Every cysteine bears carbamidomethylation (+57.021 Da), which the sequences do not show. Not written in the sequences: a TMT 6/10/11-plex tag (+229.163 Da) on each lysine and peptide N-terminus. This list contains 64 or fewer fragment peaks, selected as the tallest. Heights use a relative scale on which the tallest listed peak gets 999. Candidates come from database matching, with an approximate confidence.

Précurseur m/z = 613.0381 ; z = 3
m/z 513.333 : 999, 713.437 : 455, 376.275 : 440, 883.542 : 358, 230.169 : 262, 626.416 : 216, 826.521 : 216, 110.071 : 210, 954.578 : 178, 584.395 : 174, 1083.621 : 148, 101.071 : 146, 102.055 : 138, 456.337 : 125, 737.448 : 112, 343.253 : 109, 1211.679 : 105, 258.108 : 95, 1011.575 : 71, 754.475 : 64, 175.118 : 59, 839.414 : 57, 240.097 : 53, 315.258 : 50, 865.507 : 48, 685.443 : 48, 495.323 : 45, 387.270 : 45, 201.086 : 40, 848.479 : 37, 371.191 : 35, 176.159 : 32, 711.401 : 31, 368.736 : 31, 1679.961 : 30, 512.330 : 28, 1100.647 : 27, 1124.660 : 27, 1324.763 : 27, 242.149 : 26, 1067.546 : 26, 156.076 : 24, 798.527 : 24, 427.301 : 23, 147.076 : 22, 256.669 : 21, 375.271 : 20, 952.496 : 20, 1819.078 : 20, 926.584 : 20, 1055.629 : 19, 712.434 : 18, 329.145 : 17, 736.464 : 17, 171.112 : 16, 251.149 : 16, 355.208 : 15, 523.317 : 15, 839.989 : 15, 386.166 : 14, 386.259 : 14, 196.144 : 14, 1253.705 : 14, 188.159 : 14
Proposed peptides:
#1 IIQELGAEQIHK	0.99
PTMs: only the fixed ones
Molecular formula: C77[13C]8H143N19[15N]2O23
Theoretical neutral mass: 1836.0875 Da
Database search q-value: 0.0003
Protein match: Nitric oxide synthase (NEMVEDRAFT_v1g110599, A7SA75)
Location: 588-599
Taxon: Nematostella vectensis
Neutral mass: 1836.092 Da
Order not fixed by the main ion series: none
Peak assignments: 513.333 [y2], 713.437 [b4], 376.275 [y1], 883.542 [b6], 230.169 [cleaved tag], 626.416 [y3], 826.521 [b5], 110.071 [imm H], 954.578 [b7], 584.395 [b3], 1083.621 [b8], 101.071 [imm Q], 102.055 [imm E], 456.337 [b2], 737.448 [y4-NH3], 343.253 [b1], 1211.679 [b9], 258.108 [int. QE], 1011.575 [y7], 754.475 [y4], 240.097 [int. QE-H2O], 315.258 [a1], 865.507 [y5-H2O], 685.443 [a4], 495.323 [y2-H2O], 201.086 [int. AE], 371.191 [int. IQE], 1124.660 [y8], 1324.763 [b10], 242.149 [int. IQ], 798.527 [a5], 926.584 [a7], 1055.629 [a8], 329.145 [int. AEQ], 736.464 [y4-H2O], 171.112 [int. LG], 251.149 [int. IH], 386.166 [int. GAEQ], 1253.705 [y9]

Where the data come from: The sample is from Nematostella vectensis. Sample conditions: material: decellularized mesoglea (extracellular matrix). Digestion of the proteins employed trypsin. Instrument | Q Exactive.